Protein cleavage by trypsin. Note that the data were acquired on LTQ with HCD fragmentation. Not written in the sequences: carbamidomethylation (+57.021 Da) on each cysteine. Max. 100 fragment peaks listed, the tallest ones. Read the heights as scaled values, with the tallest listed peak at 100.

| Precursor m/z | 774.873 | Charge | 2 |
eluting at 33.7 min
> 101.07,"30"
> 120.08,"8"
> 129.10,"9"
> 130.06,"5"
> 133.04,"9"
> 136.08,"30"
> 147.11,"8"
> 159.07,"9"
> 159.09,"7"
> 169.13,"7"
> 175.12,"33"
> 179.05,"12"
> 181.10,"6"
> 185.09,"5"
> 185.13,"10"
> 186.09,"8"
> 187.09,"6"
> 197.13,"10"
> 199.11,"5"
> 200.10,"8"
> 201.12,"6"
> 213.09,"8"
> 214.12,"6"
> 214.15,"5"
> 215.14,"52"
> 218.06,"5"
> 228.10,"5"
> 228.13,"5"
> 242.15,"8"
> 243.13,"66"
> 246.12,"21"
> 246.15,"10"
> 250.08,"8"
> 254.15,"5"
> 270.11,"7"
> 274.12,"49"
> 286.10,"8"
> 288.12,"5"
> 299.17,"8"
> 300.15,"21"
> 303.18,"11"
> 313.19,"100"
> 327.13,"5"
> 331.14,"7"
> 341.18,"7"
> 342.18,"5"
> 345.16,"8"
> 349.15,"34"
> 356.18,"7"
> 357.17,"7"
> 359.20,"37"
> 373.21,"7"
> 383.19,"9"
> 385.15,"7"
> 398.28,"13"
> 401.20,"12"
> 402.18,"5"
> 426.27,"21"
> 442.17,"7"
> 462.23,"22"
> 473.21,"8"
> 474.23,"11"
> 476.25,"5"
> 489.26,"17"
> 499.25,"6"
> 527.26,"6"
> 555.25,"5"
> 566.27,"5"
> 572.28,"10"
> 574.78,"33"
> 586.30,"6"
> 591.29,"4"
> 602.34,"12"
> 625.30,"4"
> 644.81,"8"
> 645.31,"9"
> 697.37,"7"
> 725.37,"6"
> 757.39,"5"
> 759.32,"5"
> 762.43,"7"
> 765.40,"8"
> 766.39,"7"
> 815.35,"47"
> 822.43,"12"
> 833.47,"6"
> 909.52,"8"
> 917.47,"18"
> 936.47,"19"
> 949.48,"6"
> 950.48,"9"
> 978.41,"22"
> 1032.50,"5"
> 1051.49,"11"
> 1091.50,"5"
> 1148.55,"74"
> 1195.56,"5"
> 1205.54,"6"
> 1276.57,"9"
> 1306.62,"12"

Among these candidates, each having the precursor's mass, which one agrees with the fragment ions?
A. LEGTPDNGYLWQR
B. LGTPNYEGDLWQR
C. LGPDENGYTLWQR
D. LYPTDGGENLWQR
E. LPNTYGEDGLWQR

Which one? A, LEGTPDNGYLWQR.

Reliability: secure, 99%
Peak assignments: 101.07 (imm. Q) | 136.08 (imm. Y) | 159.09 (imm. W) | 175.12 (y1) | 215.14 (a2) | 243.13 (b2) | 270.11 (internal EGT-H2O) | 288.12 (internal EGT) | 300.15 (b3) | 303.18 (y2) | 327.13 (internal PDN) | 373.21 (a4) | 383.19 (b4-H2O) | 401.20 (b4) | 489.26 (y3) | 566.27 (y9-NH3^2) | 574.78 (y9^2) | 591.29 (internal YLWQ) | 602.34 (y4) | 625.30 (y10^2) | 644.81 (y11-H2O^2) | 645.31 (y11-H2O^2 iso1) | 765.40 (y5) | 822.43 (y6) | 936.47 (y7) | 1051.49 (y8) | 1148.55 (y9) | 1306.62 (y11)
Probably co-isolated: SWANLYPEDDPSR [z=2] - 274.12 (b2) | 345.16 (b3) | 359.20 (y3) | 474.23 (y4) | 572.28 (b5) | 815.35 (y7) | 978.41 (y8) | 1091.50 (y9) | 1205.54 (y10) | 1276.57 (y11)